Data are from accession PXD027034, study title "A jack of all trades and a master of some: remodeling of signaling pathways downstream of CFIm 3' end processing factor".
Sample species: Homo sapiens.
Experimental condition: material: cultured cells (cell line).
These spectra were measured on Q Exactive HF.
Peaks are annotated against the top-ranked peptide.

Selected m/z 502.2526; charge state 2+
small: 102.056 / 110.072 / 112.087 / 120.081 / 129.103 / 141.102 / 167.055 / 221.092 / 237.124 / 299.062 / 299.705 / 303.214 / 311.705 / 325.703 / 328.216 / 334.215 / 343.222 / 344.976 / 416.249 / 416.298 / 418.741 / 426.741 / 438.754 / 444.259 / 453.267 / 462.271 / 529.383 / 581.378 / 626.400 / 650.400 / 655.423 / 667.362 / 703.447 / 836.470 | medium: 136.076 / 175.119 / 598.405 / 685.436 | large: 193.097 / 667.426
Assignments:
| m/z | ion |
|---|---|
| 112.087 | imm R-NH3 |
| 136.076 | imm Y |
| 175.119 | y1+ |
| 193.097 | a2+ |
| 221.092 | b2+ |
| 299.705 | y5-H3PO4++ |
| 303.214 | y2+ |
| 343.222 | y6-H3PO4++ |
| 416.298 | y3+ |
| 453.267 | precursor-H3PO4++ |
| 529.383 | y4+ |
| 598.405 | y5-H3PO4+ |
| 685.436 | y6-H3PO4+ |
What it could be:
1. GYSS(ph)LLKR (98%)
Mods: phosphorylation on S4
Elemental formula: C41H71N12O15P
Theoretical neutral mass: 1002.4899 Da
Matched intensity: 61%
Organism: Homo sapiens
Residues the ladder does not order: G1-Y2, S3-S4